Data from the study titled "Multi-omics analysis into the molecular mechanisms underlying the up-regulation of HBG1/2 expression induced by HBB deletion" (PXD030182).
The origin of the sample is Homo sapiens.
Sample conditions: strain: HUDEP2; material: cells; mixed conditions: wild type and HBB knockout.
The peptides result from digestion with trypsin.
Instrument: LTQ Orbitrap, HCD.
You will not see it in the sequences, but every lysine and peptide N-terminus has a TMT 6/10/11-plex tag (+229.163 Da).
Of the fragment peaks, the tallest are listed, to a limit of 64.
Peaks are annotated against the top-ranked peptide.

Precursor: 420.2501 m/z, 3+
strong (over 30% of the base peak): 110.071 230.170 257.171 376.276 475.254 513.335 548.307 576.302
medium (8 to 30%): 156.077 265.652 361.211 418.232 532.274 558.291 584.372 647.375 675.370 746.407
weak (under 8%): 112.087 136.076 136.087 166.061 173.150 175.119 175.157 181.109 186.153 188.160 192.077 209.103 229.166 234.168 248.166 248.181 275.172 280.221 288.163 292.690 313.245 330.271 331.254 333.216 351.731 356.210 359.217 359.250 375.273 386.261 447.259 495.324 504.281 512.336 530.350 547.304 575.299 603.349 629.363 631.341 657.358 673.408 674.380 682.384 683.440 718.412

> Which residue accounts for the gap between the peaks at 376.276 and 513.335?
Gap: 137.059 | Match: histidine (H) | Residue mass: 137.059

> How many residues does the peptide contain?
8 residues long.

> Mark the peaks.
y1 +K: 376.276
y2 +H: 513.335
y2++: 257.171
y3 +A: 584.372
y3++: 292.690
y4 +V: 683.440
b1 +M: 361.211
b2 +G: 418.232
b3 +G: 475.254
b4 +T: 576.302
b5 +V: 675.370
b6 +A: 746.407
y1-NH3: 359.250
y2-H2O: 495.324
b4-H2O: 558.291
b5-H2O: 657.358
a1: 333.216
a3: 447.259
a4: 548.307
a5: 647.375
a6: 718.412
int. AH-CO: 181.109
int. AH: 209.103
imm. H: 110.071
whole tag: 230.170

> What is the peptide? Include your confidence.
MGGTVAHK
Reliability: 0.99

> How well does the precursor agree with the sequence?
Expected m/z 420.2496; deviation +1.2 ppm.

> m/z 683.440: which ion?
The peak at m/z 683.440 is y4: the last 4 residues (VAHK), charge 1+.

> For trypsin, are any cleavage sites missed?
No site was missed.

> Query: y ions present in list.
y1, y2, y3 and y4.